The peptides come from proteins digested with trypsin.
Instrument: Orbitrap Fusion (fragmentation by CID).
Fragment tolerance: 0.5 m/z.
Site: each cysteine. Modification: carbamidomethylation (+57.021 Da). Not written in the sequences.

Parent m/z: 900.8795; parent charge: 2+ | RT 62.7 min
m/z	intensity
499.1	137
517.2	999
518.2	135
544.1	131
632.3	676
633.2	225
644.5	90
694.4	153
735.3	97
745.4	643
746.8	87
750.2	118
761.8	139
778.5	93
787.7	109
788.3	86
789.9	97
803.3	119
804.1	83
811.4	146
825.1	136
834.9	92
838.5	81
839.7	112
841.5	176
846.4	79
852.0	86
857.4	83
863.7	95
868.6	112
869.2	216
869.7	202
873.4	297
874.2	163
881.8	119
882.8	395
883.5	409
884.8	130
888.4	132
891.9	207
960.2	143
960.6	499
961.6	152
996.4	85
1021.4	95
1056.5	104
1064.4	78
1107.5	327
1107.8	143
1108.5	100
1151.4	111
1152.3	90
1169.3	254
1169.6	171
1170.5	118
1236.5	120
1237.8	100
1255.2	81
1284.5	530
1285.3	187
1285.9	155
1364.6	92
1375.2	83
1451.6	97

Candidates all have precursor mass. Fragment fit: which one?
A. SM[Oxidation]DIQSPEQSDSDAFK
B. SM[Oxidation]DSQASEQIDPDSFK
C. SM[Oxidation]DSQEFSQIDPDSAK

SM[Oxidation]DSQEFSQIDPDSAK, choice C.

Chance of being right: 99%
Fragment annotation:
* 517.2 = y5
* 518.2 = y5 isotope
* 632.3 = y6
* 633.2 = y6 isotope
* 694.4 = b6
* 745.4 = y7
* 841.5 = b7
* 857.4 = y15^2
* 873.4 = y8
* 891.9 = p-H2O^2
* 960.6 = y9
* 961.6 = y9 isotope
* 1056.5 = b9
* 1107.5 = y10
* 1151.4 = b10-H2O
* 1152.3 = b10-H2O isotope
* 1169.6 = b10
* 1170.5 = b10 isotope
* 1236.5 = y11
* 1284.5 = b11
* 1285.3 = b11 isotope
* 1364.6 = y12 or b12-NH3
* 1451.6 = y13